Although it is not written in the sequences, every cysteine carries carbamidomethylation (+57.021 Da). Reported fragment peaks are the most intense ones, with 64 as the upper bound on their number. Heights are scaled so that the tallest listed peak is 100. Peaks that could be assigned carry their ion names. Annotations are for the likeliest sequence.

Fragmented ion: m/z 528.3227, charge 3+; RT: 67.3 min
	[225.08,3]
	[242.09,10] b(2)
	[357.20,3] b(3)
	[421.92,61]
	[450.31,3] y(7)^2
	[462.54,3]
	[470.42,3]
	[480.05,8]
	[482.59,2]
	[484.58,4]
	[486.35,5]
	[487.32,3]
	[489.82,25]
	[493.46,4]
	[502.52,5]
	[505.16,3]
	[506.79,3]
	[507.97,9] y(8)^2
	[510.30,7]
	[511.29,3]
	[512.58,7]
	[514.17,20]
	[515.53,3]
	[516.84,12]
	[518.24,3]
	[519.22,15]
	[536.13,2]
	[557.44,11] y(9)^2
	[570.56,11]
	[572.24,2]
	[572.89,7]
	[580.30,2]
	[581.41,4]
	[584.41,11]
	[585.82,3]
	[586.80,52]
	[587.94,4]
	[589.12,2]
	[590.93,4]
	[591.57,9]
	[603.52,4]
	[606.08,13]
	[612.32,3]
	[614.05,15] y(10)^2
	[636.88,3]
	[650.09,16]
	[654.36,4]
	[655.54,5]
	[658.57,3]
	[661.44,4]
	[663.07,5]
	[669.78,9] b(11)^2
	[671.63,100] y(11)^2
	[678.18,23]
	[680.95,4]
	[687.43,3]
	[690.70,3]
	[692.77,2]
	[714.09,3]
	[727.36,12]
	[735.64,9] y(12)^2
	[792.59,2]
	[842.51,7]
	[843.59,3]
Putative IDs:
- LQDLVDK(carb)LQLKVK - 75%
Measured neutral mass: 1581.946 Da

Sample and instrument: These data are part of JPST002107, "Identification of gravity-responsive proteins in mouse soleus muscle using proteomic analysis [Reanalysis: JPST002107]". The biological source of the sample is Mus musculus. Digestion: trypsin. Measured on LTQ Orbitrap Elite (CID). The fragment scans are low resolution (about ±0.5 m/z).